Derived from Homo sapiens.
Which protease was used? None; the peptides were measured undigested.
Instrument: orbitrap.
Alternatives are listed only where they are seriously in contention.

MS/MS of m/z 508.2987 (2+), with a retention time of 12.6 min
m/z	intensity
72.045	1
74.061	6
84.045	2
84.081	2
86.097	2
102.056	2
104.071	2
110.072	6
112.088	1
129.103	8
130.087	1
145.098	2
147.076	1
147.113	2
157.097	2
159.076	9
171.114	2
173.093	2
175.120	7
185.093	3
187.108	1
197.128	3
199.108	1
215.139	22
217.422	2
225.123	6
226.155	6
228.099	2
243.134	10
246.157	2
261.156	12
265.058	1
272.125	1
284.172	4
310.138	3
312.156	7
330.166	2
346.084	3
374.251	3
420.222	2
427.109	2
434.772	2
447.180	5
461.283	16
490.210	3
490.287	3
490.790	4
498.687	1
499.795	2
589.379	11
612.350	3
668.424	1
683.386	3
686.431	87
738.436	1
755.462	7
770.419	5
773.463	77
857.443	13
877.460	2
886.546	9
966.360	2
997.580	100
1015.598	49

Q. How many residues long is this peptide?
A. 9 residues in total.

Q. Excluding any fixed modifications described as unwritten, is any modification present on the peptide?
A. No modification to report.

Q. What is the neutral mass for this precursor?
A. The neutral mass is 1014.583 Da, from (m/z − 1.00728) × 2.

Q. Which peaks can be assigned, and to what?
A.
84.045	imm(E-H2O)
84.081	imm(K-NH3)
86.097	imm(L/I)
102.056	a1
112.088	imm(R-NH3)
157.097	internal SP-CO
175.120	y1
185.093	internal SP
215.139	a2
225.123	b2-H2O
226.155	internal PK
243.134	b2
246.157	y2
312.156	b3-H2O
330.166	b3
374.251	y3
434.772	y8-H2O²⁺
461.283	y4
589.379	y5
668.424	y6-H2O
686.431	y6
773.463	y7
886.546	y8

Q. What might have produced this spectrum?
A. ELSPKSKAR [very strong, 99%]